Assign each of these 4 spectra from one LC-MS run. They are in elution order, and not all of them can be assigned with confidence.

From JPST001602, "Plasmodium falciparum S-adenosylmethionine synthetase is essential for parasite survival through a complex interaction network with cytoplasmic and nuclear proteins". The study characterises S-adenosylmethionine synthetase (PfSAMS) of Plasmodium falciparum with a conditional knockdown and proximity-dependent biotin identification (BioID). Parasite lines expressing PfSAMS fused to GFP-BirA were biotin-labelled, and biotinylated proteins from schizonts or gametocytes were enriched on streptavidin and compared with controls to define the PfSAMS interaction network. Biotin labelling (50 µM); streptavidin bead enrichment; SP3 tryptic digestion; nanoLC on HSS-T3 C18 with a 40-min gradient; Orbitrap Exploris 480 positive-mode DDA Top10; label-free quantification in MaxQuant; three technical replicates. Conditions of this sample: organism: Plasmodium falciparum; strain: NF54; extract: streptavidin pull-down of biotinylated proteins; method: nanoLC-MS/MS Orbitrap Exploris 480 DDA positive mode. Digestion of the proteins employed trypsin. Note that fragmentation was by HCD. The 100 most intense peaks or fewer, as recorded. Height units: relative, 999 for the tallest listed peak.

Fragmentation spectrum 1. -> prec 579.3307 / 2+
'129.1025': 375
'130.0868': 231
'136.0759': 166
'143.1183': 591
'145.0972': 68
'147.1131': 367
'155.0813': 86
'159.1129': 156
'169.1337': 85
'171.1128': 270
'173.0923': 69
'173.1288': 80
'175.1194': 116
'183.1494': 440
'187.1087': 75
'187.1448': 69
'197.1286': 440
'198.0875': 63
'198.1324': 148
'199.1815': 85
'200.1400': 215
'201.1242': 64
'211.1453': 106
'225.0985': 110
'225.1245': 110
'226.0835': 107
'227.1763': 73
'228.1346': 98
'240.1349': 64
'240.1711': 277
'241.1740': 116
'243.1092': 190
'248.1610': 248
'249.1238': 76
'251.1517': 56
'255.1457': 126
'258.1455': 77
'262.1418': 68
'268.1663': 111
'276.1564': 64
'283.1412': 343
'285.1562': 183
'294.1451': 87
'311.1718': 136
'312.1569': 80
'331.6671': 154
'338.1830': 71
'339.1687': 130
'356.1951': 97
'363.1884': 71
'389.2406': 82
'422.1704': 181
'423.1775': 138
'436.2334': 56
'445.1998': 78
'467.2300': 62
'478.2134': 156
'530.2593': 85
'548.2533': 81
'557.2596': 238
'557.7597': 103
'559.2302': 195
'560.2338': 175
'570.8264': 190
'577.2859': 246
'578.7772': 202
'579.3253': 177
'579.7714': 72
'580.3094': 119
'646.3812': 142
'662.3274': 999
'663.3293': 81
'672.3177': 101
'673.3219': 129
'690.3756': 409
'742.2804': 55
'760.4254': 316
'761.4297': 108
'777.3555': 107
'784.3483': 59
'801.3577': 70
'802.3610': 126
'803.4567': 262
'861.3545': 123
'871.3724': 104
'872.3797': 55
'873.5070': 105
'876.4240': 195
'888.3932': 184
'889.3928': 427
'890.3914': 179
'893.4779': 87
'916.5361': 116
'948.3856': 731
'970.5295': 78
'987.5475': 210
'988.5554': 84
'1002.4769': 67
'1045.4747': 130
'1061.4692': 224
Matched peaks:
* 129.1025 = y1-H2O
* 130.0868 = y1-NH3
* 143.1183 = a2
* 147.1131 = y1
* 171.1128 = b2
* 258.1455 = y2-H2O
* 276.1564 = y2
* 285.1562 = b3
* 389.2406 = y3
* 873.5070 = y7
* 970.5295 = y8-NH3
* 987.5475 = y8
* 988.5554 = y8 isotope
Putative peptide: LGNKVQELEK 0.60
Observed mass: 1156.647 Da
Likely co-fragmented peptide: QNIIIVDDTK, charge 2, m/z 579.82; its peaks: b2 243.1092, y2 248.1610, b3 356.1951, y3 363.1884, y4 478.2134, y5 577.2859, y7 803.4567, y8 916.5361

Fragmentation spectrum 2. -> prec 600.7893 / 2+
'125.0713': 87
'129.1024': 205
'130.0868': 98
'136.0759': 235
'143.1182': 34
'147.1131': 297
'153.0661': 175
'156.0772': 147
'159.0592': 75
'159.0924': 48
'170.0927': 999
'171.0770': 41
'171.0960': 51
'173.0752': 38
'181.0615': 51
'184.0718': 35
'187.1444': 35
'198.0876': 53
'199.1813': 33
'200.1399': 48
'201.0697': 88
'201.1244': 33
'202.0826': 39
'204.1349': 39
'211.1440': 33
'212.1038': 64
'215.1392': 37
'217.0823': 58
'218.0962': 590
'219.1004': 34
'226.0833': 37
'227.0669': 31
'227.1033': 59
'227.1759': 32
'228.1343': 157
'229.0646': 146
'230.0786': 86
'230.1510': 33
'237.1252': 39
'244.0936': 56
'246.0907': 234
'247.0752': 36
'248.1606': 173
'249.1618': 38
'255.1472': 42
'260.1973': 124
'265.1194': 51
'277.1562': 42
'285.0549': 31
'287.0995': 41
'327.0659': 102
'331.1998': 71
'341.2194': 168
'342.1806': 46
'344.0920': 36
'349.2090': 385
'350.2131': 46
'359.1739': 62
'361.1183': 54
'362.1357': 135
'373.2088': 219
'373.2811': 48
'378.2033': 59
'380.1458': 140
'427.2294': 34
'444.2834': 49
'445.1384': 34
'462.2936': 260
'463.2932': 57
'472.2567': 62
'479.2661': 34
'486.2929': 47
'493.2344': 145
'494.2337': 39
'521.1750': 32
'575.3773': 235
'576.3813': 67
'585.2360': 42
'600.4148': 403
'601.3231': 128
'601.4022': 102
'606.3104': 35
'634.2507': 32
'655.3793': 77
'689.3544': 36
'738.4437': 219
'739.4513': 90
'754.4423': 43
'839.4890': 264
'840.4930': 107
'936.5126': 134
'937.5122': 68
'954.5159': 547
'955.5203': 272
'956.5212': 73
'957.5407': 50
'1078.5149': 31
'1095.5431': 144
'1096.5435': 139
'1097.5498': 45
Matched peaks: none
Putative peptide: unassigned
Observed mass: 1199.564 Da
A peptide near this m/z would explain some peaks: NMDTYLLTTK, charge 2, m/z 600.30; its peaks: y1 147.1131, b2 246.0907, y2 248.1606, y3 349.2090, b3 361.1183, y4 462.2936, y5 575.3773, y6 738.4437, y7 839.4890, y8 954.5159

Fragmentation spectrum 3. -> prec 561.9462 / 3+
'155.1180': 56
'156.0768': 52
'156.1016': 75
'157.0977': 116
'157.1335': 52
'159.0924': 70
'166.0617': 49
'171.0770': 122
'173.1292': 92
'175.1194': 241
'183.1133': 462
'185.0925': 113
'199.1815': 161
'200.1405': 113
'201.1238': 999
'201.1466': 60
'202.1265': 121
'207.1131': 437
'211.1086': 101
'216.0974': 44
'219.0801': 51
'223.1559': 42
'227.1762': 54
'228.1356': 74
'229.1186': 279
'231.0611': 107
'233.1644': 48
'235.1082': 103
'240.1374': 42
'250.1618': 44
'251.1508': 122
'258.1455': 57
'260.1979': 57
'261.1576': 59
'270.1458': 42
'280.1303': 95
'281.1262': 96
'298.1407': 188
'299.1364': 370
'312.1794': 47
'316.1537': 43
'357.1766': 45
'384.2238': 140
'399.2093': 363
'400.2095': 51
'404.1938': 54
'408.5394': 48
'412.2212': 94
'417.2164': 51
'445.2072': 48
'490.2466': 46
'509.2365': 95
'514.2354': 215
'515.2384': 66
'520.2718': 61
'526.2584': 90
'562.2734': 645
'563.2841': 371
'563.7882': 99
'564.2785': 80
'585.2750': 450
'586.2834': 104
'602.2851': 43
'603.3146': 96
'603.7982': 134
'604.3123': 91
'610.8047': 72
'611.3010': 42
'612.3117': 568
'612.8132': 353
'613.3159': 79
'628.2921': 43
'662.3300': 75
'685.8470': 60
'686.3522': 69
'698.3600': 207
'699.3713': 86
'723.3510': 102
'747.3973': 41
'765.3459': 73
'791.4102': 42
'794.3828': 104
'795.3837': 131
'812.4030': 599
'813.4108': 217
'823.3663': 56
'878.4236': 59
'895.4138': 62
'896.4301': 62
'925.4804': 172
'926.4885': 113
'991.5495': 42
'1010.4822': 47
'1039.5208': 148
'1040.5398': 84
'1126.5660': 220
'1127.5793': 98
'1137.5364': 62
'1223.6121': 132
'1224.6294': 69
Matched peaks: none
Putative peptide: unknown
Observed mass: 1682.817 Da

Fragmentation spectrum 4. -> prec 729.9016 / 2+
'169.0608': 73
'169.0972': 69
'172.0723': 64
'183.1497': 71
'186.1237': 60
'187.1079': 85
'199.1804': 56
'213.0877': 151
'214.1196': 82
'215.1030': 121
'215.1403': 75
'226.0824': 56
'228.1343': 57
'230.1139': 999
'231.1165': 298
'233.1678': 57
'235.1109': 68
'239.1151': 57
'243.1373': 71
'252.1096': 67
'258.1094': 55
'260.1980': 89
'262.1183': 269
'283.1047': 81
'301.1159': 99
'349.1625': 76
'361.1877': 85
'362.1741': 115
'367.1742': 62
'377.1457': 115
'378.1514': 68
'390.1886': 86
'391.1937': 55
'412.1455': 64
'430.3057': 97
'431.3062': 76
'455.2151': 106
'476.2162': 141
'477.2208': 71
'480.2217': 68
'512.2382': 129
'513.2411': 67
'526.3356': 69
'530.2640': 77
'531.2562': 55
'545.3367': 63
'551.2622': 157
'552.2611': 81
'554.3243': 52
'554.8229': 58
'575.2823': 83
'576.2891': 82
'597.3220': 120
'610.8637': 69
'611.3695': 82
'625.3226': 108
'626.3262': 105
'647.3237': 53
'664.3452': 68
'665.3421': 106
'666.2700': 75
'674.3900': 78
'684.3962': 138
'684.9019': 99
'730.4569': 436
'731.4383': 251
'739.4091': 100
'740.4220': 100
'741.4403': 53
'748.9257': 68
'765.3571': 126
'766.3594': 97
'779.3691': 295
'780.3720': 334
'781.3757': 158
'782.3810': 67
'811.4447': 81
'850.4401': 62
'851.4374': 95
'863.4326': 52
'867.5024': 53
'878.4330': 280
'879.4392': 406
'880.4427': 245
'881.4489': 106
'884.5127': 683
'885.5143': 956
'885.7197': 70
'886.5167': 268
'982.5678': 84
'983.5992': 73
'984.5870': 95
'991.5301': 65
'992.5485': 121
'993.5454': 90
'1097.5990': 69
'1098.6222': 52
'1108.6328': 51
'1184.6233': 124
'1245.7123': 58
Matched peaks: none
Putative peptide: unknown
Observed mass: 1457.789 Da